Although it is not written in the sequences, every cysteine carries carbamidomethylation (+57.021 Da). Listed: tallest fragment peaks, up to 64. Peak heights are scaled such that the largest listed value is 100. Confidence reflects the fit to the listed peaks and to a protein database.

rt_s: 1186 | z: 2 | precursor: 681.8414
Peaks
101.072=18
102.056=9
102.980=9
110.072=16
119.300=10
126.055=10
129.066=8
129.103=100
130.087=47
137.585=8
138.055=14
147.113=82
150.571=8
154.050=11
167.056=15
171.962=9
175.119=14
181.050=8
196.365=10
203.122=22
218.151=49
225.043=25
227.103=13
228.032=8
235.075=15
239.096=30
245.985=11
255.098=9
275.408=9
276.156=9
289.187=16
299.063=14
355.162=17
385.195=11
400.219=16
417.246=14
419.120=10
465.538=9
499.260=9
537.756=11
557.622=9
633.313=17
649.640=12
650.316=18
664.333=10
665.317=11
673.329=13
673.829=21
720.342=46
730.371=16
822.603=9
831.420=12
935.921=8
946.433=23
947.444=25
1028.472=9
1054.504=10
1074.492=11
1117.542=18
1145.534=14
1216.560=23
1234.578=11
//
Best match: NNRFTSPEQAAK, firm, 99%
Mods: none | Theoretical neutral mass: 1361.6688 Da | Error: -0.4 ppm | Organism: Sparus aurata | Precursor neutral mass: 1361.668 Da
Annotation: y1 at 147.11, y2 at 218.15, y3 at 289.19, y4 at 417.25, y7 at 730.37, y8 at 831.42, b3 at 385.20, b5 at 633.31, b6 at 720.34, b8 at 946.43, b9 at 1074.49, b9 2+ at 537.76, b10 at 1145.53, b11 at 1216.56, y1-H2O at 129.10, y1-NH3 at 130.09, y4-NH3 at 400.22, a10 at 1117.54, precursor-NH3 2+ at 673.33, internal PE at 227.10, internal PEQ at 355.16, imm Q at 101.07, imm E at 102.06, precursor-NH3 2+ isotope at 673.83, b8 isotope at 947.44

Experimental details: The sample was prepared from Sparus aurata. Sample details: material: skin mucus; treatment: hypoxia. The protein sample was treated with trypsin for digestion. Spectra from Q Exactive.